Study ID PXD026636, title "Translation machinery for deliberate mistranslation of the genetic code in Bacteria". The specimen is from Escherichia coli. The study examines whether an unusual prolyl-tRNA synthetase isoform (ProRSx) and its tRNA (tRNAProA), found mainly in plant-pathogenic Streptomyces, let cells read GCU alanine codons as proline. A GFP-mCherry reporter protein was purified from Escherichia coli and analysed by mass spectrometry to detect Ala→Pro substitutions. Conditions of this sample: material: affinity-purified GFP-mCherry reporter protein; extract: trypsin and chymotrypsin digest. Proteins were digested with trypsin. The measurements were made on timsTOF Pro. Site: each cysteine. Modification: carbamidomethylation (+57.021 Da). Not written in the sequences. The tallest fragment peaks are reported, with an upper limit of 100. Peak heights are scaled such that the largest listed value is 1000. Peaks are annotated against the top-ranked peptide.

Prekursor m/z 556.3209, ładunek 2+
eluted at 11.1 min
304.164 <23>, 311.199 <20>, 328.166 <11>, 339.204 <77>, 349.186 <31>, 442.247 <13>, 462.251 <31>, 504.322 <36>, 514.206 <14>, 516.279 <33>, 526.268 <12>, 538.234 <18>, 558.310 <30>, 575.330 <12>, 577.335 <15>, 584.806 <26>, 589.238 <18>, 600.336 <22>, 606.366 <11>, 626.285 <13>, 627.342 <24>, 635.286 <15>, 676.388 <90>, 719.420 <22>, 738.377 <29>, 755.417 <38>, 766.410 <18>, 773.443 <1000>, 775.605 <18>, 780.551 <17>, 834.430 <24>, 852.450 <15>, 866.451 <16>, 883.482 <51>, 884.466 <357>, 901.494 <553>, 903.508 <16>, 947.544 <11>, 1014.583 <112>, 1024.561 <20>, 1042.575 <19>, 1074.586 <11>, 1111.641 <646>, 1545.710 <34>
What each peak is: b3 339.20, y8-H2O++ 442.25, y4 462.25, y5-NH3 558.31, y5 575.33, y6 676.39, y7-H2O 755.42, y7 773.44, b8-H2O 834.43, b8 852.45, y8-H2O 883.48, y8-NH3 884.47, y8 901.49, y9 1014.58, prec 1111.64
Best match: PIQPTLDSLK [99%]
Calculated mass: 1110.6285 Da; Bonds covered: 7 of 9; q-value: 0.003; Protein match: Lysine/arginine/ornithine-binding periplasmic protein (argT, P09551); Precursor neutral mass: 1110.627 Da; Peptide ends: one end was not made by the enzyme